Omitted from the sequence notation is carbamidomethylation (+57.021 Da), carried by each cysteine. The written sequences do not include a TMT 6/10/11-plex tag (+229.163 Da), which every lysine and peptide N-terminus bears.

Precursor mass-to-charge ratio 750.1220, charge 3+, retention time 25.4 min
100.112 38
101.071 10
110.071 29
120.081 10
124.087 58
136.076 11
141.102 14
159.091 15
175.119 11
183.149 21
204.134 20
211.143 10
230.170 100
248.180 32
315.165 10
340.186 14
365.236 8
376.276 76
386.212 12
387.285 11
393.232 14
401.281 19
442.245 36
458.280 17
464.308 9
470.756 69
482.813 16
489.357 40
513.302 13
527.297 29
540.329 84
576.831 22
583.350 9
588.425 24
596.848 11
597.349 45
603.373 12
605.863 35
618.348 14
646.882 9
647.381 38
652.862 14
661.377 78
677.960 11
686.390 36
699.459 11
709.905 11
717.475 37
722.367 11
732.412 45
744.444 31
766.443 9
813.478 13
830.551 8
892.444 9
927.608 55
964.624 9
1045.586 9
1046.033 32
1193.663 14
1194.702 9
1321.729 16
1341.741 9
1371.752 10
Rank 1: KTLYN(deam)NQPIEVLK
Confidence: high, 95%
Formula: C95[13C]12H177N20[15N]3O28
Precursor error: -0.2 ppm
Share of listed intensity explained: 47%
Cleavages seen: 10 of 12
Protein: Bleomycin hydrolase (BLMH, P87362)
Measured neutral mass: 2247.344 Da
Stretches of unproven order: K1-L3
Fragment assignments:
100.112 38 ?
101.071 10 immonium Q
110.071 29 ?
120.081 10 ?
124.087 58 ?
136.076 11 immonium Y
141.102 14 ?
159.091 15 ?
175.119 11 ?
183.149 21 ?
204.134 20 ?
211.143 10 ?
230.170 100 whole tag
248.180 32 ?
315.165 10 ?
340.186 14 int. PIE
365.236 8 ?
376.276 76 y1
386.212 12 ?
387.285 11 ?
393.232 14 ?
401.281 19 b3^2
442.245 36 ?
458.280 17 ?
464.308 9 y6^2
470.756 69 ?
482.813 16 b4^2
489.357 40 y2
513.302 13 ?
527.297 29 ?
540.329 84 b5^2
576.831 22 ?
583.350 9 ?
588.425 24 y3
596.848 11 ?
597.349 45 b6^2
603.373 12 ?
605.863 35 ?
618.348 14 ?
646.882 9 ?
647.381 38 ?
652.862 14 b7-17^2
661.377 78 b7^2
677.960 11 ?
686.390 36 ?
699.459 11 y4-18
709.905 11 b8^2
717.475 37 y4
722.367 11 ?
732.412 45 ?
744.444 31 precursor-17^3
766.443 9 b9^2
813.478 13 ?
830.551 8 y5
892.444 9 ?
927.608 55 y6
964.624 9 b4
1045.586 9 ?
1046.033 32 ?
1193.663 14 ?
1194.702 9 ?
1321.729 16 b7
1341.741 9 ?
1371.752 10 ?

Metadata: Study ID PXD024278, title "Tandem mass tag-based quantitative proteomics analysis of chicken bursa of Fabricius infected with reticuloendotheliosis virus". Organism: Gallus gallus. Recorded for this sample: strain: specific-pathogen-free chicken; material: bursa of Fabricius; fraction: 5. The digestion used trypsin. Fragmentation: HCD; instrument: Q Exactive Plus.